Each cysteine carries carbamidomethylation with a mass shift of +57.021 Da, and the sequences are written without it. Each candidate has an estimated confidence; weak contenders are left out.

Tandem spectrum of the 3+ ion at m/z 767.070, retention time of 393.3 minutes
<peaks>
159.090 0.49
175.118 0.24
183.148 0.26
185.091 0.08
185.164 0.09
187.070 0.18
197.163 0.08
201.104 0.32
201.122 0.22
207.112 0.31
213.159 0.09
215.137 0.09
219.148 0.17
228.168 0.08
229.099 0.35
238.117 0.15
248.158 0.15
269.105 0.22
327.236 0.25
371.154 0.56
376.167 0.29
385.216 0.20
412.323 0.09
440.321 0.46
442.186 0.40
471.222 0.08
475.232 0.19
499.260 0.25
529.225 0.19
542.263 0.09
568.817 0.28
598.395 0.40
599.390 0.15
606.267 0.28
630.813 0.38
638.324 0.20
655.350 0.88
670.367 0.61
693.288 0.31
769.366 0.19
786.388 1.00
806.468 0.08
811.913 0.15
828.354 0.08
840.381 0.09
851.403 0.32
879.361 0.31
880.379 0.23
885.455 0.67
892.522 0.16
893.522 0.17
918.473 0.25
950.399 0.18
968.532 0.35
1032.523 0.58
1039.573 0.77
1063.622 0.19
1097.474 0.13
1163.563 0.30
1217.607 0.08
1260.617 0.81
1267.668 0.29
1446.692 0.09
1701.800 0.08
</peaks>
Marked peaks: 248.158 is y2 +TK; 385.216 is y3 +H; 499.260 is y4 +N; 655.350 is y6 +GV; 786.388 is y7 +M; 885.455 is y8 +V; 1032.523 is y9 +F; 1163.563 is y10 +M; 1260.617 is y11 +P; 630.813 is y11^2; 1446.692 is y13 +DA; 1701.800 is y16 +PSA; 851.403 is y16^2; 228.168 is b2 +KV; 327.236 is b3 +V; 440.321 is b4 +I; 598.395 is b6 +SA; 968.532 is b10; 1039.573 is b11 +A; 568.817 is b12^2 +P; 1267.668 is b13 +M; 638.324 is y6-17; 769.366 is y7-17; 412.323 is a4; 185.091 is int. PS; 185.164 is int. VI-28; 187.070 is int. AD; 201.104 is int. PM-28; 201.122 is int. IS; 213.159 is int. VI; 229.099 is int. PM; 371.154 is int. PSAD; 376.167 is int. PMF; 475.232 is int. PMFV
Suggested sequence: KVVISAPSADAPMFVMGVNHTK
Confidence: 99%
Alternative assignments: none in contention
PTMs: none | Chemical formula: C102H167N27O29S2 | Theoretical neutral mass: 2298.1864 Da | Share of listed intensity explained: 65% | Bonds covered: 15 of 21 | Measured neutral mass: 2298.188 Da

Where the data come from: Sample source (organism): Trichoplax sp. H2. Digestion was done with trypsin. Instrument: Q Exactive; fragmentation: HCD.